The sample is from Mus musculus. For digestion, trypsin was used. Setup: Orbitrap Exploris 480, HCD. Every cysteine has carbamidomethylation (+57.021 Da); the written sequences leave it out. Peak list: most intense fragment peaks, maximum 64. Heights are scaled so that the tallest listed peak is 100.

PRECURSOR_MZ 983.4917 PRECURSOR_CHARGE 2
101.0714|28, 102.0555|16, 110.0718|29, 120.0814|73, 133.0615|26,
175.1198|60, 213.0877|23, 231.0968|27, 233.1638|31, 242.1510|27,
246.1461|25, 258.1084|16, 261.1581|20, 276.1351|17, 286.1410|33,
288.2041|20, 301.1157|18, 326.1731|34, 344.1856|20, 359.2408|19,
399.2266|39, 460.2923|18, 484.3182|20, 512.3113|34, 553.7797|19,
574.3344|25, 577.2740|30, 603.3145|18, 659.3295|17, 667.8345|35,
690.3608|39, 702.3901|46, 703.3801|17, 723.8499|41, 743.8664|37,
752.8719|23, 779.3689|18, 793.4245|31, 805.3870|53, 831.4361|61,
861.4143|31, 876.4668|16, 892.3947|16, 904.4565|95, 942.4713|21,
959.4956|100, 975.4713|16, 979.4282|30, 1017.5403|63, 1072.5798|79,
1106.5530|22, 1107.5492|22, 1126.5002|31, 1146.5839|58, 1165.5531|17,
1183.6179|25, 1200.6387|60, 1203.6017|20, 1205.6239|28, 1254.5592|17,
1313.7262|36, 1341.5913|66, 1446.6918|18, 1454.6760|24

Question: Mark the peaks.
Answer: 175.1198: y1 +R, 892.3947: y8, 979.4282: y9 +S, 1126.5002: y10 +F, 1254.5592: y11 +Q, 1341.5913: y12 +S, 1454.6760: y13 +I, 286.1410: b3 +LGD, 399.2266: b4 +L, 512.3113: b5 +L, 1200.6387: b12-H2O, 484.3182: a5, 101.0714: immonium Q, 102.0555: immonium E, 120.0814: immonium F

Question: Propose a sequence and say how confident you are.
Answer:
1) LGDLLISQFSGSNAEQMR, 99%

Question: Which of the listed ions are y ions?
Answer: y1, y8, y9, y10, y11, y12 and y13.

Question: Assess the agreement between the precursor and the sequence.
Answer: Calculated m/z 983.4886 implies an error of +3.2 ppm.

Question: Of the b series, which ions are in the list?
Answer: b3, b4 and b5.